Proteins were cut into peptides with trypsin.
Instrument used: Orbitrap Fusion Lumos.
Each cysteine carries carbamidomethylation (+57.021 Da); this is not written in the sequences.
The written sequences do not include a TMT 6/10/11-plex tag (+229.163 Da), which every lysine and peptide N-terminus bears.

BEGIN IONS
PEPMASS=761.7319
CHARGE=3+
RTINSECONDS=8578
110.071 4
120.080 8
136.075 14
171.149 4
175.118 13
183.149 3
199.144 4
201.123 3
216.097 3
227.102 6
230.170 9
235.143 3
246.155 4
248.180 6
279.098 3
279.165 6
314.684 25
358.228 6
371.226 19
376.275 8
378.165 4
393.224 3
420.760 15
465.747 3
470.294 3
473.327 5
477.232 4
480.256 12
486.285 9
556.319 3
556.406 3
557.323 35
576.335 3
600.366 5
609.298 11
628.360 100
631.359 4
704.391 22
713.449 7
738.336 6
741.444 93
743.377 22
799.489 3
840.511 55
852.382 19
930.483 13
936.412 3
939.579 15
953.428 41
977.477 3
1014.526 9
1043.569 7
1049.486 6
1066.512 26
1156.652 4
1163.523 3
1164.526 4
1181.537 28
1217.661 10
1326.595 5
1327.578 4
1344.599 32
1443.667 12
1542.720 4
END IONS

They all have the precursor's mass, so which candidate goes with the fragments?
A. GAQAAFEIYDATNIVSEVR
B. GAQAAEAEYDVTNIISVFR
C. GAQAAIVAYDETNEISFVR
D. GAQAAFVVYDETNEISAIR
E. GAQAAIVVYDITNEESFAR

The answer is E, GAQAAIVVYDITNEESFAR. For the b and y ions, the match counts are 5 for A, 5 for B, 9 for C, 5 for D and 20 for E.

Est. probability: 99%
Ions assigned: immonium F at 120.080; immonium Y at 136.075; int VV-CO at 171.149; y1 at 175.118; int VV at 199.144; int TN at 216.097; intact tag at 230.170; y2 at 246.155; int YD at 279.098; b2 at 358.228; int VYD at 378.165; y3 at 393.224; int VVYD at 477.232; y4 at 480.256; b3 at 486.285; b4 at 557.323; a5 at 600.366; y5 at 609.298; b5 at 628.360; a6 at 713.449; y6 at 738.336; b6 at 741.444; b7 at 840.511; y7 at 852.382; b8 at 939.579; y8 at 953.428; y9-NH3 at 1049.486; y9 at 1066.512; y10-H2O at 1163.523; y10-H2O iso1 at 1164.526; y10 at 1181.537; b10 at 1217.661; y11-H2O at 1326.595; y11-NH3 at 1327.578; y11 at 1344.599; y12 at 1443.667